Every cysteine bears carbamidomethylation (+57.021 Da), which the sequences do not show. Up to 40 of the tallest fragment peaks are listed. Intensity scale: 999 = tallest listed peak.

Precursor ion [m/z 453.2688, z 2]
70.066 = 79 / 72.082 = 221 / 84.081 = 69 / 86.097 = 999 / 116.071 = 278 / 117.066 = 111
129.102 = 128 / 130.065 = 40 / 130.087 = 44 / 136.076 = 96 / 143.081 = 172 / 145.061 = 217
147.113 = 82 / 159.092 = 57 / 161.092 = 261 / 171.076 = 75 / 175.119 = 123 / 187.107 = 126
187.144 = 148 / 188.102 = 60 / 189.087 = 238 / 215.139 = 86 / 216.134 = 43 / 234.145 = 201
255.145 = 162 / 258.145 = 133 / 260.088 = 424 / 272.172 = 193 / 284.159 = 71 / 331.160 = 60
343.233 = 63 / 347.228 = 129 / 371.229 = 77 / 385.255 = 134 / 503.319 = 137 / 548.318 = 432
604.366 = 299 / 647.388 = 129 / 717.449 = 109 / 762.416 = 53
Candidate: STITGVISK
Reliability: 0.99
Elemental formula: C39H72N10O14
Monoisotopic mass: 904.5229 Da
Matched intensity: 52%
Bonds covered: 6 of 8
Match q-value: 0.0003
Order taken from the database: S1-T2, G5-V6
Ion assignments:
m/z 86.097: immonium L/I
m/z 604.366: y6
m/z 161.092: a2
m/z 189.087: b2
m/z 72.082: immonium V
m/z 234.145: y2
m/z 503.319: y5
m/z 258.145: TGV internal
m/z 347.228: y3
m/z 129.102: y1-H2O
m/z 717.449: y7
m/z 215.139: y4-NH3++
m/z 147.113: y1
m/z 371.229: ITGV internal
m/z 171.076: b2-H2O
m/z 284.159: b3-H2O
m/z 84.081: immonium K-NH3
m/z 130.087: y1-NH3
m/z 216.134: y2-H2O
Probably co-isolated: SGDVYIPR, 2+, precursor 453.74. Ions: b2 145.061, y1 175.119, b3 260.088, y2 272.172, y3 385.255, y4 548.318, y5 647.388, y6 762.416

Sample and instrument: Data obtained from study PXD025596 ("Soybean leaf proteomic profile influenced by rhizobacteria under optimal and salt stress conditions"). Biological source: Glycine max. Conditions of this sample: material: leaf; setting: growth chamber, vermiculite; time: 28 days after planting. Digestion protease: trypsin. The mass spectrometer was Q Exactive HF.